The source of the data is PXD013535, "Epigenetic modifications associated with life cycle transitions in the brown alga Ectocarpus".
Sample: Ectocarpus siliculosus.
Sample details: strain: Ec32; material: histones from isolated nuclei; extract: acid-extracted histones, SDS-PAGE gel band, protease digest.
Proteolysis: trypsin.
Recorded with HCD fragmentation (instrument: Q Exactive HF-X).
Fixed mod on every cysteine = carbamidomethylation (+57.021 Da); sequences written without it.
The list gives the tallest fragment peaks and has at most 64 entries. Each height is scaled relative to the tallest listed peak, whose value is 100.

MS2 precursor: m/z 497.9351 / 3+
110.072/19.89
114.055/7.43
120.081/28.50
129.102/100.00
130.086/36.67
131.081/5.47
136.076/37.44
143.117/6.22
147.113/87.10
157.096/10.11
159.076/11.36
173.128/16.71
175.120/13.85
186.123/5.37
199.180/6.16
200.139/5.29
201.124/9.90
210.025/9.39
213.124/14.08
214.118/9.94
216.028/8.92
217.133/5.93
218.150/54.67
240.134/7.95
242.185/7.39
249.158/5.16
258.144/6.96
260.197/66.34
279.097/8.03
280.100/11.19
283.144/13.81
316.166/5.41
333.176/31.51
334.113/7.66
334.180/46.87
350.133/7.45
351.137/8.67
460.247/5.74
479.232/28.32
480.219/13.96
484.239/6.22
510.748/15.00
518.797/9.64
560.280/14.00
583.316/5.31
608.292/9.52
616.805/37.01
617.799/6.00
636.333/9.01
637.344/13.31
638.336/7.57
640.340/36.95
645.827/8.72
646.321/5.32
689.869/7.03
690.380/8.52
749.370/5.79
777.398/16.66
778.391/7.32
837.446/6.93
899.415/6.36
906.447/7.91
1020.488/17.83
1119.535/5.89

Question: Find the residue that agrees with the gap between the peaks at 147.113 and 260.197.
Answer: Difference 113.084, in line with leucine or isoleucine (L/I) (residue mass 113.084).

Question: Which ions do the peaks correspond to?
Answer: 147.113 y1 +K; 260.197 y2 +I; 518.797 y9(2+); 583.316 y10(2+) +E; 640.340 y11(2+) +N; 689.869 y12(2+) +V; 114.055 b1 +(ac)-A; 213.124 b2 +V; 749.370 b6; 616.805 b11(2+); 129.102 y1-H2O; 130.086 y1-NH3; 242.185 y2-H2O; 608.292 b11-NH3(2+); 480.219 VNEH internal; 484.239 PTVAD internal; 110.072 imm. H

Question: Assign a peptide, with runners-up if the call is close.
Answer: (ac)-AVNEHRPTVADIK
Confidence: near certain, 99%

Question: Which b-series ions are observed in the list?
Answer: b1, b2, b6 and b11.

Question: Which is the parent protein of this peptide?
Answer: DNA-directed RNA polymerases I and III subunit RPAC2 (Esi_0139_0020, D7FJZ6), residues 2 to 14.

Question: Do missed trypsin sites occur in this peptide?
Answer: None were missed.